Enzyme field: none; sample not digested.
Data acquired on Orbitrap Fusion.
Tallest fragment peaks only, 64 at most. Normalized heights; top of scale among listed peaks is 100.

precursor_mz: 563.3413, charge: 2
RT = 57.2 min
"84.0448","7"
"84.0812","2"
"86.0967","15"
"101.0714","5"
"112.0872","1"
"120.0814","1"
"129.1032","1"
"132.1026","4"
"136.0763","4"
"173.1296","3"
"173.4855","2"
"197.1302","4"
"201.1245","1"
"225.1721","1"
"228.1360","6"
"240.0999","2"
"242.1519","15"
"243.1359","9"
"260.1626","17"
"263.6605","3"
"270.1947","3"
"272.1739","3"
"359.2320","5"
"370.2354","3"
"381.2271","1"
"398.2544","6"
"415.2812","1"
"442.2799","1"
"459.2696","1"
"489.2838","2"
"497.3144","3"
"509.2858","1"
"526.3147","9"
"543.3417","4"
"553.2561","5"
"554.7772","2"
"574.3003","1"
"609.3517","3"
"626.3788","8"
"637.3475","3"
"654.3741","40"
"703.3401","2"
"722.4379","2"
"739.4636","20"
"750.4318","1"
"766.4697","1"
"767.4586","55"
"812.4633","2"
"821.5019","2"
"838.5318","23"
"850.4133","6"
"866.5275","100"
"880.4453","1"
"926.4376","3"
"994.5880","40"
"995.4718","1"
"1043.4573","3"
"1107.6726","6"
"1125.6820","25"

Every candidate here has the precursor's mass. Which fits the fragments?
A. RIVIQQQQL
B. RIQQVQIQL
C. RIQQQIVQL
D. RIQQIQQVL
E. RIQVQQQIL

C; RIQQQIVQL.

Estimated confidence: confident, 99%
Peak annotations: 132.1026 = y1+, 260.1626 = y2+, 359.2320 = y3+, 270.1947 = b2+, 398.2544 = b3+, 526.3147 = b4+, 263.6605 = b4++, 654.3741 = b5+, 767.4586 = b6+, 866.5275 = b7+, 994.5880 = b8+, 242.1519 = y2-H2O+, 243.1359 = y2-NH3+, 381.2271 = b3-NH3+, 509.2858 = b4-NH3+, 637.3475 = b5-NH3+, 750.4318 = b6-NH3+, 489.2838 = b8-NH3++, 626.3788 = a5+, 739.4636 = a6+, 838.5318 = a7+, 1125.6820 = p+, 228.1360 = VQ internal, 84.0448 = Imm-Q-NH3, 86.0967 = Imm-L/I, 101.0714 = Imm-Q, 112.0872 = Imm-R-NH3